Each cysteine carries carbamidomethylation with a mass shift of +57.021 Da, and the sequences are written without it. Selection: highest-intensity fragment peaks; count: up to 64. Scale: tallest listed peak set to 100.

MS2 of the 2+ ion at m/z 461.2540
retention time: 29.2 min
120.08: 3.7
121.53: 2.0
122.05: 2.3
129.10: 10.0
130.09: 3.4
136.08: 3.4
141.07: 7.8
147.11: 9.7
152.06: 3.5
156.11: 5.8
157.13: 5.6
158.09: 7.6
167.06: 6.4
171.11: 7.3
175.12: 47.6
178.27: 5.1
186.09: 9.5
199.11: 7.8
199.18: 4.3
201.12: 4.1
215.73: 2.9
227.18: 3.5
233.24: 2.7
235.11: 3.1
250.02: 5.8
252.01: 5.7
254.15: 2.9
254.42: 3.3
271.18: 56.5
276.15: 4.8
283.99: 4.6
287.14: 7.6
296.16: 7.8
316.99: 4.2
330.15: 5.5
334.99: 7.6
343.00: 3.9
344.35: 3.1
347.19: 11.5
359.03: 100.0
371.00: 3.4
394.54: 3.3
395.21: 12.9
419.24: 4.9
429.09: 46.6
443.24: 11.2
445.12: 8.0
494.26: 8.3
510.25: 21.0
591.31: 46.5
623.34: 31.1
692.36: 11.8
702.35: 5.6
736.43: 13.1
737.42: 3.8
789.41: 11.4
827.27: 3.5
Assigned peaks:
147.11 y1
276.15 y2
347.19 y3
510.25 y4
623.34 y5
186.09 b3
129.10 y1-H2O
130.09 y1-NH3
158.09 a3
136.08 immonium Y
Best hit: GGALLYAEK
Posterior probability: 0.99
Mods: none
Calculated mass: 920.4967 Da
Error: -3.6 ppm
Organism: Mus musculus
Precursor neutral mass: 920.493 Da
Order not fixed by the main ion series: G1-A3

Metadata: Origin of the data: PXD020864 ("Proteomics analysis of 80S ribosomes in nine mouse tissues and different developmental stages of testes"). Sample organism: Mus musculus. Sample conditions: material: testis; time: adult; extract: 80S ribosome (monosome) proteins. Proteins were subjected to digestion with trypsin. Fragmentation was carried out by HCD, with Orbitrap Fusion Lumos as the instrument.